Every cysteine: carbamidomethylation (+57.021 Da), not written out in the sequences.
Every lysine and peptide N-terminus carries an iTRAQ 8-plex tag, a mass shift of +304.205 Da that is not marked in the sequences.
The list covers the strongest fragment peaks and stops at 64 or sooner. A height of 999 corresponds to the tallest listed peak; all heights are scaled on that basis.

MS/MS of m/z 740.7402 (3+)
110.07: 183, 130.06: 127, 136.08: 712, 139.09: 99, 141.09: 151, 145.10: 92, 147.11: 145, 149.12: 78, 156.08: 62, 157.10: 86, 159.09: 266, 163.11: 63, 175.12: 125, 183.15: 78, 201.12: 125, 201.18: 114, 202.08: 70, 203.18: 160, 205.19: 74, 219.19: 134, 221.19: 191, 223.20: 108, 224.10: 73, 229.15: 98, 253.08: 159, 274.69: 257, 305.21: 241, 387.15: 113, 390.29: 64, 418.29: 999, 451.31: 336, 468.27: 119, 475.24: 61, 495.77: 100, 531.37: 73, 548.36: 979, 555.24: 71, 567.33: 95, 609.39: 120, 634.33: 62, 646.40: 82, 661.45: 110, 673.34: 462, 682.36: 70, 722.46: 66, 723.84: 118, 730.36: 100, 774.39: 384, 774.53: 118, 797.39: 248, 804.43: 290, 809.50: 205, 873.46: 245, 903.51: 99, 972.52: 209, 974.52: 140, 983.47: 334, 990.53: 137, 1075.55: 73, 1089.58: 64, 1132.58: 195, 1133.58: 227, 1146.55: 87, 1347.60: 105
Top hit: YVDDWYSNVLLPK (99%)
PTMs: only the fixed ones
Intensity explained: 33%
Backbone bonds with an ion: 10 of 12
Source protein: Beta-galactosidase (C7M84_015058, A0A3R7MPL2)
Residues: 199-211
Protein's organism: Penaeus vannamei
Stretches of unproven order: Y6-N8
Fragment annotation:
451.31 y1+
548.36 y2+
274.69 y2++
661.45 y3+
774.53 y4+
468.27 b1+
567.33 b2+
682.36 b3+
797.39 b4+
983.47 b5+
1347.60 b8+
136.08 immonium Y
159.09 immonium W

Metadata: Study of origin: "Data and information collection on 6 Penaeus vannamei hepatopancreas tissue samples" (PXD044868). Organism(s): Penaeus vannamei. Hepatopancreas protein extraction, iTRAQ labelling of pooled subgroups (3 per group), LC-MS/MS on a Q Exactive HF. Experimental condition: material: hepatopancreas; treatment: white spot syndrome virus infection; time: 12 h post infection. Enzyme used for proteolysis: trypsin. Instrument | Q Exactive HF.